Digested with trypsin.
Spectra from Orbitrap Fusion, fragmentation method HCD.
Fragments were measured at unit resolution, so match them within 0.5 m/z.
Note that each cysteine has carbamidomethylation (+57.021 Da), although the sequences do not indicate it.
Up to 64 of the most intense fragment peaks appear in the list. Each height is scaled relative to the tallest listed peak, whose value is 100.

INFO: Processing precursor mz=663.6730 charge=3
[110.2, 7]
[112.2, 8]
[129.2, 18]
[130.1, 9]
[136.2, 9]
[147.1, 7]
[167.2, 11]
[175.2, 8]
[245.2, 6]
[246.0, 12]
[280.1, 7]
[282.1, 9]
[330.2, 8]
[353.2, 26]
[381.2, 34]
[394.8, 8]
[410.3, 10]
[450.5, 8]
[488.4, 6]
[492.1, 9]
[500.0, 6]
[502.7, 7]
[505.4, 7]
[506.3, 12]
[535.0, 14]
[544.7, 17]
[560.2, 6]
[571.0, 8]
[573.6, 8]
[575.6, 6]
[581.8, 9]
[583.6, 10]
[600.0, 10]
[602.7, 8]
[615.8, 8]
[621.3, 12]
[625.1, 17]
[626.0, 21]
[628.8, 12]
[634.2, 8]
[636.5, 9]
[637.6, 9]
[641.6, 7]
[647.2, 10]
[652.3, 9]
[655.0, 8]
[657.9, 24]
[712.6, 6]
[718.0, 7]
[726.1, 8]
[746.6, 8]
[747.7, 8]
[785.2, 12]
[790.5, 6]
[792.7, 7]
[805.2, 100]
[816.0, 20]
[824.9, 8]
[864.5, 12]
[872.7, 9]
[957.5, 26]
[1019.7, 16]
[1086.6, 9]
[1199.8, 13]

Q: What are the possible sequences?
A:
#1 DAGHPALKLEGDSDSHIVK	high, 99%

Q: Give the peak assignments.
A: 147.1 -> y1, 246.0 -> y2, 583.6 -> y5, 957.5 -> y9, 1086.6 -> y10, 1199.8 -> y11, 805.2 -> y15++, 381.2 -> b4, 790.5 -> b8, 816.0 -> b16++, 872.7 -> b17++, 129.2 -> y1-H2O, 535.0 -> y10-H2O++, 353.2 -> a4, 747.7 -> b15++ or y14-H2O++, 657.9 -> precursor-H2O+++, 110.2 -> imm(H)

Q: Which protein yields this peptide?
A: Putative sulfur acceptor protein sufE (TK0001_6011, A0A2N9AZ24), residues 62 to 80.

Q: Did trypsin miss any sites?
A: The chain stayed uncut after K8, which makes 1.